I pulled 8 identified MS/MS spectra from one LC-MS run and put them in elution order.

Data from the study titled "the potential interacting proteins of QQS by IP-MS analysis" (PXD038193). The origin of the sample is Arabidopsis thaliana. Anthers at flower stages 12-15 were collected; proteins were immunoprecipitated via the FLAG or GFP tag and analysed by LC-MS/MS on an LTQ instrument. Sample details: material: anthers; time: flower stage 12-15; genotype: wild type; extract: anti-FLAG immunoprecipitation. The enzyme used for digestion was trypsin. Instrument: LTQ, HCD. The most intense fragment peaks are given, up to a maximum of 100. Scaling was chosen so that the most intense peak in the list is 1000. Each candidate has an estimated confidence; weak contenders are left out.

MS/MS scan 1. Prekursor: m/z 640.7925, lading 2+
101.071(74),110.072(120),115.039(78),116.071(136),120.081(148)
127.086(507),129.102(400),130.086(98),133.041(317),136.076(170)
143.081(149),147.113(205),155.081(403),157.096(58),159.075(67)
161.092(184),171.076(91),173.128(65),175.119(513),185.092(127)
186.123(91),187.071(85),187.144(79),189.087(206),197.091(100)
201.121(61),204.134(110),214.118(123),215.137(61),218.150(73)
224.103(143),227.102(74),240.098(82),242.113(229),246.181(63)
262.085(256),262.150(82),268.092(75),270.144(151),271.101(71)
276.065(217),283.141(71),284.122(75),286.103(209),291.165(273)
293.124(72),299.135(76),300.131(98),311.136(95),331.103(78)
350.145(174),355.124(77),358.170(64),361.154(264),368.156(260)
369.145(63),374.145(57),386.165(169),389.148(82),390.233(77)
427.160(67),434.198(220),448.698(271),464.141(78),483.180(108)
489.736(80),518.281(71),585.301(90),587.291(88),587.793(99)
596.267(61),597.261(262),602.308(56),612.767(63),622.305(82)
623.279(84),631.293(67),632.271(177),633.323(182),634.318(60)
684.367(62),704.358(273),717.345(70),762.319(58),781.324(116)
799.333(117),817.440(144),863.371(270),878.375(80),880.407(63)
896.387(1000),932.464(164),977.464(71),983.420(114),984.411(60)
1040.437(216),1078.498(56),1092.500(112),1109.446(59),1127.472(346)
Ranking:
1. STC(cam)DLADQVSGK | 99%
Formula: C50H85N15O22S
Fragment ions: Imm-Q 101.071, y1-H2O 129.102, y1-NH3 130.086, Imm-C(cam) 133.041, y1 147.113, a2 161.092, b2-H2O 171.076, y2-H2O 186.123, b2 189.087, y2 204.134, y3 291.165, b3-H2O 331.103, y4 390.233, b4 464.141, prec-NH3^2+ 632.271, y6 633.323, y7 704.358, y8 817.440, y9 932.464, y10 1092.500

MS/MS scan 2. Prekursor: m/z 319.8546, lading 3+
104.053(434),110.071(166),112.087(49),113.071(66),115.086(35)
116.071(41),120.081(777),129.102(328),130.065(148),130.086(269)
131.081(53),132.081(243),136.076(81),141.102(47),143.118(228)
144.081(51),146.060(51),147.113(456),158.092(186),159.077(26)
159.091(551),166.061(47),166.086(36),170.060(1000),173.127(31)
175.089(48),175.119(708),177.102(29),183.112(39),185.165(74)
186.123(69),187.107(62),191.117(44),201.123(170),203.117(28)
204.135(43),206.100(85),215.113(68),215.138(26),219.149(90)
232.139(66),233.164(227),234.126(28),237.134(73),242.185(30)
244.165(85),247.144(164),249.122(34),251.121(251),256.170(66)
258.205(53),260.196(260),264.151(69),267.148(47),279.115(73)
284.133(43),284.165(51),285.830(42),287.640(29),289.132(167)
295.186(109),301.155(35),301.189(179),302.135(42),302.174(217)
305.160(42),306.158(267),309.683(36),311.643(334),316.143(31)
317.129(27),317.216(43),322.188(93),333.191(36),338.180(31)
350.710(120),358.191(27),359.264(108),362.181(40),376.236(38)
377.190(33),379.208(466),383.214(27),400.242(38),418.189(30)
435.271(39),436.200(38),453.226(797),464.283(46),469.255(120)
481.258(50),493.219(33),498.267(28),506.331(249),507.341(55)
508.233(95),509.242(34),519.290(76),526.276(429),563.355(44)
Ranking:
1. GTVHVFGLK | 99%
Formula: C45H72N12O11
Fragment ions: Imm-H 110.071, Imm-F 120.081, y1-H2O 129.102, y1-NH3 130.086, a2 131.081, y1 147.113, b2 159.077, y2-H2O 242.185, y2 260.196, y3 317.216, y6^2+ 350.710, b4-H2O 377.190, y7^2+ 400.242, y4 464.283, y5 563.355

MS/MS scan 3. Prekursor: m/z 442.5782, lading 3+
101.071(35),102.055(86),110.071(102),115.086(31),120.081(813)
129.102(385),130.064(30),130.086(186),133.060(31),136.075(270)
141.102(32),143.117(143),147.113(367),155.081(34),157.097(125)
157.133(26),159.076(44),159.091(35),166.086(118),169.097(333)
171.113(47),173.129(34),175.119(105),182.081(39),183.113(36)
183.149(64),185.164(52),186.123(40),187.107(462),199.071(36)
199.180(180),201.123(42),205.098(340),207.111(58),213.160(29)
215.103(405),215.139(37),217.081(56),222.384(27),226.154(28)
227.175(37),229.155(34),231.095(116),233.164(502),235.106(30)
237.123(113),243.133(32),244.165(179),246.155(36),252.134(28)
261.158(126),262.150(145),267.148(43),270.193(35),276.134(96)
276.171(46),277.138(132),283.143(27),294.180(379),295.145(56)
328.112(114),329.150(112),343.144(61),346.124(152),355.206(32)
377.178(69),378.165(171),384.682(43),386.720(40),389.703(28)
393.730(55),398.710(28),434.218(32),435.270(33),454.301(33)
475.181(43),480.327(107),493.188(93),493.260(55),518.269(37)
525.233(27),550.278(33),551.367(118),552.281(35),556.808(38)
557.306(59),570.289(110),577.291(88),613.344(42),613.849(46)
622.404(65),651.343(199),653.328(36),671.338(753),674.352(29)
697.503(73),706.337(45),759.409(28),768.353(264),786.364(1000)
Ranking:
1. LLGGPEQLYAHK | 90%
Formula: C61H96N16O17
Fragment ions: Imm-Q 101.071, Imm-E 102.055, Imm-H 110.071, y1-H2O 129.102, y1-NH3 130.086, Imm-Y 136.075, y1 147.113, a2 199.180, b2 227.175, y2-NH3 267.148, y3 355.206, y8^2+ 493.260, y4 518.269, y10^2+ 550.278, y6 759.409

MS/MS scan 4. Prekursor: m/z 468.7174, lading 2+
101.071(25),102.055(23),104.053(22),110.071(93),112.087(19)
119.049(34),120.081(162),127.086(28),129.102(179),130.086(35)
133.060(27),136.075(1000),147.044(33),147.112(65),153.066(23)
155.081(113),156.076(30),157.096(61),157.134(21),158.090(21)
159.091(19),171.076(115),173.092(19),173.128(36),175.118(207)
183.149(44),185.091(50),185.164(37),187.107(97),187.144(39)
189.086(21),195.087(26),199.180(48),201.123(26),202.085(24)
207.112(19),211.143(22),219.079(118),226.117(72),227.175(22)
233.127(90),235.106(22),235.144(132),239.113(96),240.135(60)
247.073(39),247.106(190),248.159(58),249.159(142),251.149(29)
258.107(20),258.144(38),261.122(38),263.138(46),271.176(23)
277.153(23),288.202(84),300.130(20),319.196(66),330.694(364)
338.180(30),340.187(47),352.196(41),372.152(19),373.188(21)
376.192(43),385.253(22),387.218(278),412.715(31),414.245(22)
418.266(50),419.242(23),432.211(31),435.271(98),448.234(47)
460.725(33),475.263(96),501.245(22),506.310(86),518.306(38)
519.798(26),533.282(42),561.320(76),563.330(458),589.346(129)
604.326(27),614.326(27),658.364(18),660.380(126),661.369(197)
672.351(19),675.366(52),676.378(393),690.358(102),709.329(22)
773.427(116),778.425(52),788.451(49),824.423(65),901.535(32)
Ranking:
1. DMEIC(cam)IR | 90%
Formula: C37H65N11O13S2
Fragment ions: Imm-E 102.055, Imm-M 104.053, Imm-R-NH3 112.087, y1-NH3 158.090, y1 175.118, a2 219.079, b2 247.073, y2-NH3 271.176, y2 288.202, y3 448.234, y4 561.320, y5-H2O 672.351, y5 690.358
Probably co-isolated: YVTHLLAADVATK [z=3] - y1 147.112, y2 248.159, b2 263.138, y3 319.196, y4 418.266, b4 501.245, y6 604.326, b5 614.326, y7 675.366, y8 788.451, y9 901.535

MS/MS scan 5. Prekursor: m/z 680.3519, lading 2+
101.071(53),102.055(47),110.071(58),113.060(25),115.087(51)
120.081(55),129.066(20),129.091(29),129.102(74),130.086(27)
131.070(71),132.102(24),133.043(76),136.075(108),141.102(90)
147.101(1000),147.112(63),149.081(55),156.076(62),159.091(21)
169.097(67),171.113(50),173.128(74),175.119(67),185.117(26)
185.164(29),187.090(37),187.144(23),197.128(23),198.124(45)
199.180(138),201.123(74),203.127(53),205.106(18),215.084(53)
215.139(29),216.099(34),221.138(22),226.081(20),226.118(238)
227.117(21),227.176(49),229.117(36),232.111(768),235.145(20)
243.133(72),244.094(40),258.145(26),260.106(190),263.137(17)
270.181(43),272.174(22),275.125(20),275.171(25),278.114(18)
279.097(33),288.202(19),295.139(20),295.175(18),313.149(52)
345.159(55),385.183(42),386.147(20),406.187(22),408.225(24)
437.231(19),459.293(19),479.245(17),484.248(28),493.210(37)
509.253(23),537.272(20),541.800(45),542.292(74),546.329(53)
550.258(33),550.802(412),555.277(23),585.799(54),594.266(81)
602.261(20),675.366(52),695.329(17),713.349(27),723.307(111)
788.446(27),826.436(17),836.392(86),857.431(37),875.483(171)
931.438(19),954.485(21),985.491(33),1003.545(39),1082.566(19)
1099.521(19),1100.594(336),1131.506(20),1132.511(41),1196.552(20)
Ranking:
1. C(cam)VPQSIESALQK | 99%
Formula: C57H98N16O20S
Fragment ions: Imm-Q 101.071, Imm-E 102.055, y1-H2O 129.102, y1-NH3 130.086, a1 133.043, y1 147.112, a2 232.111, y2-NH3 258.145, b2 260.106, y2 275.171, int. PQS-H2O 295.139, int. PQS 313.149, y4 459.293, y10-H2O^2+ 541.800, y10-NH3^2+ 542.292, y5 546.329, y10^2+ 550.802, int. PQSIE 555.277, y6 675.366, y7 788.446, y8 875.483, y9 1003.545, y10 1100.594, b11-NH3 1196.552
Probably co-isolated: SLTC(cam)SAPQC(cam)SLLETSAC(cam)R [z=3] - y1 175.119, b2 201.123, y3 406.187, y5 594.266, y6 723.307, y7 836.392

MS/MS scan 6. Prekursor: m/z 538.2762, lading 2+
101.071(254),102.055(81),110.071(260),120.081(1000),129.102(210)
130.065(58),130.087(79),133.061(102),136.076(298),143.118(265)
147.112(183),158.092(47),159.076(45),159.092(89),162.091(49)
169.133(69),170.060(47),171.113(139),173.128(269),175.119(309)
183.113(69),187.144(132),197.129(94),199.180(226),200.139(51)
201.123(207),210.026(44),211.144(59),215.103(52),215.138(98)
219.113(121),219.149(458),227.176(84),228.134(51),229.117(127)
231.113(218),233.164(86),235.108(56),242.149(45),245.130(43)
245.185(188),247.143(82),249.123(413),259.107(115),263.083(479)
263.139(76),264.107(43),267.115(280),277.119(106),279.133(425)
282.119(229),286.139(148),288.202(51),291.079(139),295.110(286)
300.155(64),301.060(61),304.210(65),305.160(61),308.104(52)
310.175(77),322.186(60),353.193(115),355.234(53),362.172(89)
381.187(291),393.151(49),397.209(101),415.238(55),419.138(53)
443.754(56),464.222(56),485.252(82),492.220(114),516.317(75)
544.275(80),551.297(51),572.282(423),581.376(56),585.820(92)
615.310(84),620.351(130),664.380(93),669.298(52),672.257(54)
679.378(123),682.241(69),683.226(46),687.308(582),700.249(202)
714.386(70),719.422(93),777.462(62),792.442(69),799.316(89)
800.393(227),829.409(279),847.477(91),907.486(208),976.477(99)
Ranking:
1. VFDVAFSYK | 99%
Formula: C53H74N10O14
Fragment ions: Imm-F 120.081, y1-H2O 129.102, y1-NH3 130.087, Imm-Y 136.076, y1 147.112, a2 219.149, b2 247.143, int. DVA 286.139, y2 310.175, b3 362.172, y3 397.209, y4 544.275, y5 615.310, y6 714.386, y7 829.409, y8 976.477

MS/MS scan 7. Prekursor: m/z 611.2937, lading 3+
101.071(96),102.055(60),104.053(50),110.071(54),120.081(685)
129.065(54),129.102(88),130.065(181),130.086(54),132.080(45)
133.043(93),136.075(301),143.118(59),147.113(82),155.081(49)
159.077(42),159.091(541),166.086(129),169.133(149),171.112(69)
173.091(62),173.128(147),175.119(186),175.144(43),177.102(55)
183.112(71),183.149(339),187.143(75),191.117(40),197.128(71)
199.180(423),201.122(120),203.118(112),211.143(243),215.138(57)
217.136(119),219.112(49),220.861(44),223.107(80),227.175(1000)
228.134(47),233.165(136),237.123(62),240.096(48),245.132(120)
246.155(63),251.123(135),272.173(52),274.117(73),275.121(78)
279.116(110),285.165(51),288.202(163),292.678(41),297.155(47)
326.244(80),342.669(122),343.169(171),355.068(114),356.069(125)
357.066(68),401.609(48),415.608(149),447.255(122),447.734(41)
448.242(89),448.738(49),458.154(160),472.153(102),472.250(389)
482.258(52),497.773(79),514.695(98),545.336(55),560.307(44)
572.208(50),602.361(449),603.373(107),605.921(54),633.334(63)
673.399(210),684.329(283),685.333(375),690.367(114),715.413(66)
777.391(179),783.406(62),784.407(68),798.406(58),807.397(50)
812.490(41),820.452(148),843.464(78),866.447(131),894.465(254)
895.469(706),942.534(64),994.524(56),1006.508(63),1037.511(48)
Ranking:
1. LMMYQQGC(cam)FAGGTVLR | 99%
Formula: C79H126N22O22S3
Fragment ions: Imm-Q 101.071, Imm-M 104.053, Imm-F 120.081, Imm-C(cam) 133.043, Imm-Y 136.075, y1 175.119, a2 217.136, b2 245.132, y2 288.202, y6-H2O^2+ 292.678, y5 545.336, y6 602.361, y7 673.399, y8 820.452, y10 1037.511

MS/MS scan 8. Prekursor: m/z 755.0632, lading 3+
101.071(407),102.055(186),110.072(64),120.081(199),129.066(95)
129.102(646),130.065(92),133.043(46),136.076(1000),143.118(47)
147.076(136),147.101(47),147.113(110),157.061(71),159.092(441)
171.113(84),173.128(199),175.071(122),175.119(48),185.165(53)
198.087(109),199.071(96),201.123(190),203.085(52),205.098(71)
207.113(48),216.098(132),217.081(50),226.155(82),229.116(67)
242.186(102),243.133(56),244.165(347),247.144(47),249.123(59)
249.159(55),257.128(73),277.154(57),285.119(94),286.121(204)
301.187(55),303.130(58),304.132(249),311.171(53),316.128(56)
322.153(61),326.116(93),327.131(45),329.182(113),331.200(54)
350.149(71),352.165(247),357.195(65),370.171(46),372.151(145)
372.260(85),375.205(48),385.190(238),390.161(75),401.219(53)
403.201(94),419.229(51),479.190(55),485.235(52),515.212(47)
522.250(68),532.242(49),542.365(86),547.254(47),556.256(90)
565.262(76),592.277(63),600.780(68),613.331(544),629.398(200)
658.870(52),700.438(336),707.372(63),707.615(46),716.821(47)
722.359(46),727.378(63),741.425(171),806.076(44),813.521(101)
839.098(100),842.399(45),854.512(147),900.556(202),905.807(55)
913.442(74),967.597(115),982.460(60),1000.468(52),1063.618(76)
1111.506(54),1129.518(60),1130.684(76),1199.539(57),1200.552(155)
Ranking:
1. EFSHLLDASEAYSIASGLKPK | 90%
Formula: C102H159N25O33
Fragment ions: a1 102.055, Imm-H 110.072, Imm-F 120.081, y1-H2O 129.102, Imm-Y 136.076, y1 147.113, int. ASG-H2O 198.087, int. ASG 216.098, y2-H2O 226.155, y2 244.165, a2 249.123, int. IASG 329.182, y3 372.260, y5 542.365, b10-H2O^2+ 556.256, b10^2+ 565.262, b11^2+ 600.780, y6 629.398, y7 700.438, b13-H2O^2+ 716.821, b6 727.378, y8 813.521, b7 842.399, y9 900.556, b8 913.442, b9-H2O 982.460, b9 1000.468, y10 1063.618, b10-H2O 1111.506, b10 1129.518, b11 1200.552